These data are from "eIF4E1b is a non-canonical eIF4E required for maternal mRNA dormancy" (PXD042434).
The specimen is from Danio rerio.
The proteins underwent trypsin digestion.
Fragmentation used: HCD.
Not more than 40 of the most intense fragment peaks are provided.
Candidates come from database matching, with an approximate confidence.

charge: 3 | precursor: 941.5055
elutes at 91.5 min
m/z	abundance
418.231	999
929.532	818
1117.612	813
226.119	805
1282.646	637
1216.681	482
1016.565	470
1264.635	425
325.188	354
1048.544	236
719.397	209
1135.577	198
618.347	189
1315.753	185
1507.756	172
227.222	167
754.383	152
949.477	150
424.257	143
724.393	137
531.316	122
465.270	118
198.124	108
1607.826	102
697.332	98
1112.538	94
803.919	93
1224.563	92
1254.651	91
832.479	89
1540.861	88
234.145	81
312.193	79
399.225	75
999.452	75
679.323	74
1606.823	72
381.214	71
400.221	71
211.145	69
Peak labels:
234.145 → y2
418.231 → y4
531.316 → y5
618.347 → y6
719.397 → y7
832.479 → y8
929.532 → y9
465.270 → y9++
1016.565 → y10
1117.612 → y11
1216.681 → y12
1315.753 → y13
1540.861 → y15
949.477 → b10
1048.544 → b11
1135.577 → b12
1282.646 → b13
1507.756 → b15
754.383 → b15++
1606.823 → b16
803.919 → b16++
400.221 → y4-H2O
1264.635 → b13-H2O
1254.651 → a13
198.124 → internal-PQ-CO
211.145 → internal-PL
226.119 → internal-PQ
312.193 → internal-PLT
325.188 → internal-PQV
399.225 → internal-TSPL
424.257 → internal-PQVV
697.332 → internal-PHEVSF
1607.826 → b16 M+1
First choice: VALGSSAPHEVSFPQVVTSPLTSLPSSK - very high, 99%
Modified residues: none | Molecular formula: C126H204N32O41 | Cleavages seen: 15 of 27 | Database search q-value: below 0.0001 | Organism: Danio rerio | Residues the ladder does not order: V1-E10, P14-Q15, P25-S26, S27-K28